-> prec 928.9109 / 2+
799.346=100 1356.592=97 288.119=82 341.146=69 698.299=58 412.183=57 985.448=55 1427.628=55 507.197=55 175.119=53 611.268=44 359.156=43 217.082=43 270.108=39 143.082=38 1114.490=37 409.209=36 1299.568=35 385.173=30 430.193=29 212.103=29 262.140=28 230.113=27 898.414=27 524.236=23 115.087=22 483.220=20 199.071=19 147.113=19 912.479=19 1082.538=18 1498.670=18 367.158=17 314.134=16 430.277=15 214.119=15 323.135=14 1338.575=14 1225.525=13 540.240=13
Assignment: AASEAAGGQESVTSSDFDK 99%
Mods: none; Molecular formula: C75H117N21O34; Monoisotopic mass: 1855.8072 Da; Error: +0.0 ppm; Intensity explained: 83%; Cleavages seen: 16 of 18; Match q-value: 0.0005; Residues whose order the peaks leave open: G8-Q9
Identified fragments: {"a2": 115.087, "b2": 143.082, "y1": 147.113, "internal SE-H2O": 199.071, "b3-H2O": 212.103, "internal SE": 217.082, "b3": 230.113, "y2": 262.140, "internal ASE-H2O": 270.108, "internal ASE": 288.119, "b4-H2O": 341.146, "b4": 359.156, "y3": 409.209, "b5-H2O": 412.183, "b5": 430.193, "b6-H2O": 483.220, "y4": 524.236, "b7-H2O": 540.240, "y5": 611.268, "y6": 698.299, "y7": 799.346, "y8": 898.414, "y9": 985.448, "y10": 1114.490, "y11-NH3": 1225.525, "y12": 1299.568, "y13-H2O": 1338.575, "y13": 1356.592, "y14": 1427.628, "y15": 1498.670}

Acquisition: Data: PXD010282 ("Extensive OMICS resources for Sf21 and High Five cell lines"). Species in the dataset: Spodoptera frugiperda and Trichoplusia ni. Recorded for this sample: strain: Sf21; material: cells; extract: tryptic peptides, high pH reversed-phase prefractionated; method: MaxQuant Andromeda peak list, HCD FTMS. Protease: trypsin. Processing: isotope clusters collapsed and converted to charge 1; other peaks left as measured.